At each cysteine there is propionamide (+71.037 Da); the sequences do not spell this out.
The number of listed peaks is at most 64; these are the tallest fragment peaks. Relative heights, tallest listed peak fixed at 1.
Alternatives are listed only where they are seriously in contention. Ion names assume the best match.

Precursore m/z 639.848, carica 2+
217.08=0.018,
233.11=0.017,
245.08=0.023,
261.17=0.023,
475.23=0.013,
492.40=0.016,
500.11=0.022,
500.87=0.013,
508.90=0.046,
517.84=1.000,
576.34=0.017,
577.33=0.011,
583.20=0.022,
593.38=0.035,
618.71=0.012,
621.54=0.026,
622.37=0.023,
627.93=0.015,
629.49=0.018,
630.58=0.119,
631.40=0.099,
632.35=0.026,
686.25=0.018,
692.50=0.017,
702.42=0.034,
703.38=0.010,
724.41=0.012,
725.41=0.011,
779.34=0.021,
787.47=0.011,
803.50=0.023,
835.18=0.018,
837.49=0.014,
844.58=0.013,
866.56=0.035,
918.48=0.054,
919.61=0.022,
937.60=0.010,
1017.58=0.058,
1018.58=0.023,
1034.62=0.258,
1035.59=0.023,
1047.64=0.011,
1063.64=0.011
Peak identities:
ion	m/z
y5	593.38
y7	779.34
y8	866.56
y10	1034.62
y10²⁺	517.84
b2	245.08
b5	500.11
y10-NH3	1017.58
y10-H2O²⁺	508.90
p-H2O²⁺	630.58
y10-NH3 iso1	1018.58
y10 iso1	1035.59
Peptide candidates:
#1 IMPASSVTFLGR - secure
PTMs: none; Formula: C57H95N15O16S; Theoretical neutral mass: 1277.6802 Da; Bond coverage: 4 of 11; Residues whose order the peaks leave open: I1-M2, P3-A4, S6-V7, T8-R12

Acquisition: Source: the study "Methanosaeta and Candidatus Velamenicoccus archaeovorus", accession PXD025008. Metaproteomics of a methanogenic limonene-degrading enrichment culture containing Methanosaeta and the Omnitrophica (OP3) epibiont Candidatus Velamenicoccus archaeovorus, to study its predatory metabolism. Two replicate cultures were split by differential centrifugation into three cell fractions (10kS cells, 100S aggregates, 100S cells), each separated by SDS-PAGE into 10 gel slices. Digestion: trypsin. For these measurements the instrument was LTQ Orbitrap Velos and fragmentation was done by CID. MS2 resolution: low (0.5 m/z tolerance).